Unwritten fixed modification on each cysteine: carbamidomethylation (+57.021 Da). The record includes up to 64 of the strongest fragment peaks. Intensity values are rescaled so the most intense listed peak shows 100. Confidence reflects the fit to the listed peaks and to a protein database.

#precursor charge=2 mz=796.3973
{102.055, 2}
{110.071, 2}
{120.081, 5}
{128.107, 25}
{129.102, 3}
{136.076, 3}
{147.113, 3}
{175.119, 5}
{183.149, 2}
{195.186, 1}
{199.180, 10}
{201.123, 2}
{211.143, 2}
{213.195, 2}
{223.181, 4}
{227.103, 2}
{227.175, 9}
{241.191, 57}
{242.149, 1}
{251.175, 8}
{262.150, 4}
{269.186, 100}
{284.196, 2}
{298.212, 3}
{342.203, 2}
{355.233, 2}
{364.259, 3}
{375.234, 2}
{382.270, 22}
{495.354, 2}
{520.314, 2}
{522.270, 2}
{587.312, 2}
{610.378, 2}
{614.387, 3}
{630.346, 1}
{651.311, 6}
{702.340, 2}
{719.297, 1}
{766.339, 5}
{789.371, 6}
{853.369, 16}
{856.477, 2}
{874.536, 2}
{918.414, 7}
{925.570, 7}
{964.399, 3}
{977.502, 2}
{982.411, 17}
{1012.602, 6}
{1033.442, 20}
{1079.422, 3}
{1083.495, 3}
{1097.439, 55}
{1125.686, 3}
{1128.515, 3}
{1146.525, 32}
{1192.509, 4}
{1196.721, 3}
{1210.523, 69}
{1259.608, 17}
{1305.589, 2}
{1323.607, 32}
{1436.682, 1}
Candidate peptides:
- [Acetyl]-LLILDESDEM[Oxidation]LSR (prob. 75%)
Observed mass: 1590.780 Da
Interpreted peaks: 175.119 = y1; 262.150 = y2; 375.234 = y3; 522.270 = y4; 651.311 = y5; 766.339 = y6; 853.369 = y7; 982.411 = y8; 1097.439 = y9; 1210.523 = y10; 1323.607 = y11; 1436.682 = y12; 269.186 = b2; 382.270 = b3; 495.354 = b4; 610.378 = b5; 587.312 = y5-CH4SO; 702.340 = y6-CH4SO; 789.371 = y7-CH4SO; 918.414 = y8-CH4SO; 964.399 = y8-H2O; 1033.442 = y9-CH4SO; 1079.422 = y9-H2O; 1146.525 = y10-CH4SO; 1192.509 = y10-H2O; 1259.608 = y11-CH4SO; 1305.589 = y11-H2O; 251.175 = b2-H2O; 364.259 = b3-H2O; 128.107 = a1; 241.191 = a2; 199.180 = int(LI-CO); 201.123 = int(LS); 227.175 = int(LI); 342.203 = int(ILD); 102.055 = immonium E

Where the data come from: Biological source: Nicotiana benthamiana. Sample details: material: leaf nuclear fractions and isolated Cajal bodies; extract: fluorescence-activated sorted nuclei and particles, crosslink reversed; method: label-free, Orbitrap Exploris 480, top20 HCD; pooled peak list. Cleaved with trypsin. Processing: isotope clusters collapsed and converted to charge 1; other peaks left as measured.